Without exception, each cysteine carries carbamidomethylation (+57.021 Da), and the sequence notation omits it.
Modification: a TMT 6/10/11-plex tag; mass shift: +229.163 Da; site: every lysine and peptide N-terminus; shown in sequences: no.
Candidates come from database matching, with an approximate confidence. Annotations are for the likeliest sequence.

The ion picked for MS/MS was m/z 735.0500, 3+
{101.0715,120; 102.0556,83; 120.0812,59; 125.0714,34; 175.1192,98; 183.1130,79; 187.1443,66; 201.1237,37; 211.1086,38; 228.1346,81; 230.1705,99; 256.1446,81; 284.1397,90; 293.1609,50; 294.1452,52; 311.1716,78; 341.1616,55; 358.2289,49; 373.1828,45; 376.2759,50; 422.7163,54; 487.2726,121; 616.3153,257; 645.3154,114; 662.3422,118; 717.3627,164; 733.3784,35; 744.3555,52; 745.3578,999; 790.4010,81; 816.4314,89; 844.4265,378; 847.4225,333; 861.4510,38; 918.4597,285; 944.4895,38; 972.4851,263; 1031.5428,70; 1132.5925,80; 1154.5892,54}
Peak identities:
y1: 175.1192
y5: 662.3422
y6: 733.3784
y7: 790.4010
y8: 847.4225
y9: 918.4597
y10: 1031.5428
y11: 1132.5925
b2: 358.2289
b3: 487.2726
b4: 616.3153
b5: 745.3578
b6: 844.4265
b7: 972.4851
y5-NH3: 645.3154
b9-H2O: 1154.5892
a5: 717.3627
a6: 816.4314
a7: 944.4895
internal-VT-H2O: 183.1130
internal-VT: 201.1237
internal-VQ: 228.1346
internal-PW-CO: 256.1446
internal-PW: 284.1397
internal-PWG: 341.1616
imm(Q): 101.0715
imm(E): 102.0556
imm(F): 120.0812
cleaved tag: 230.1705
Putative IDs:
* GAEEEVQVTLAGGAPWGFR | very strong
Mods: only the fixed ones
Formula: C96[13C]4H152N25[15N]O30
Theoretical neutral mass: 2202.1272 Da
Precursor error: +0.4 ppm
Explained intensity: 89%
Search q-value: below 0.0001
Organism: Mus musculus
Observed mass: 2202.128 Da
Stretches of unproven order: G1-A2, P15-F18

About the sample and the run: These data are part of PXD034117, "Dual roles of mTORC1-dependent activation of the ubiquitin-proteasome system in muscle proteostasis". The origin of the sample is Mus musculus. Conditions of this sample: material: skeletal muscle. For digestion, trypsin was used. Spectrometer: Q Exactive HF.